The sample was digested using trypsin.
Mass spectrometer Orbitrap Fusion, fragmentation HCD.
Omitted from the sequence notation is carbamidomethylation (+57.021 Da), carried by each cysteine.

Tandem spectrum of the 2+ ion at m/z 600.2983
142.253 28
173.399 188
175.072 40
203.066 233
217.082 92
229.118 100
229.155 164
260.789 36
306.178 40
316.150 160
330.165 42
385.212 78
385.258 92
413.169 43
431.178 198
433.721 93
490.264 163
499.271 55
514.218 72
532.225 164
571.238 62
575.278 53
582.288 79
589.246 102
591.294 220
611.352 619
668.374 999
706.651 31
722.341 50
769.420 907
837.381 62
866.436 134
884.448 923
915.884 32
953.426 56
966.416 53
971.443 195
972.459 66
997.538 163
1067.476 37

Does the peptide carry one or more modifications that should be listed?
No reportable modification.

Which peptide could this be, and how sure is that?
SDLDTGPERPL
Confidence: 99%

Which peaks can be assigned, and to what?
175.072: a2+ | 203.066: b2+ | 217.082: int(DT) | 229.118: int(DL) | 229.155: y2+ | 306.178: y5++ | 316.150: b3+ | 330.165: int(LDT) | 385.212: y7++ | 385.258: y3+ | 413.169: b4-H2O+ | 431.178: b4+ | 433.721: y8-H2O++ | 490.264: y9-H2O++ | 499.271: y9++ | 514.218: b5-H2O+ | 532.225: b5+ | 571.238: b6-H2O+ | 589.246: b6+ | 591.294: p-H2O++ | 611.352: y5+ | 668.374: y6+ | 769.420: y7+ | 866.436: y8-H2O+ | 884.448: y8+ | 953.426: b9-H2O+ | 971.443: b9+ | 997.538: y9+